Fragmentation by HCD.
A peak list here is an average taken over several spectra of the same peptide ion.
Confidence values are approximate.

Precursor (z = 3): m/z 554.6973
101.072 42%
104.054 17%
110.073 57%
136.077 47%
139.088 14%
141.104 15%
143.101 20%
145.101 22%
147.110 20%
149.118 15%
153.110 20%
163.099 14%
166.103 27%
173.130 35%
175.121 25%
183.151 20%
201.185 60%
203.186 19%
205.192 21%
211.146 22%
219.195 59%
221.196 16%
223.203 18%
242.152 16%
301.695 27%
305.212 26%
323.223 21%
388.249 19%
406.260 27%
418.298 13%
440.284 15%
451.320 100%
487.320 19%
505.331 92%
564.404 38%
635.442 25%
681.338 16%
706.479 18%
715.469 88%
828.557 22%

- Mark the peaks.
  Q immonium (101.07); cleaved tag (305.21); b1+ (406.26); y1+ (451.32); b2-H2O+ (487.32); b2+ (505.33); y2+ (564.40); y3+ (635.44); y4+ (706.48); b4+ (715.47); b5+ (828.56)

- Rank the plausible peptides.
  #1 (itraq8)-TVPLIQAALK(itraq8): high, 99%

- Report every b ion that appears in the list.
  b1, b2, b4 and b5.

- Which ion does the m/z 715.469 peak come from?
  The annotation at m/z 715.469 is b4+, which stands for the first 4 residues (TVPL), charge 1+.

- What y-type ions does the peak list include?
  y1, y2, y3 and y4.

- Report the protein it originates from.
  tRNA N6-adenosine threonylcarbamoyltransferase (tsaD, P05852), residues 55 to 64.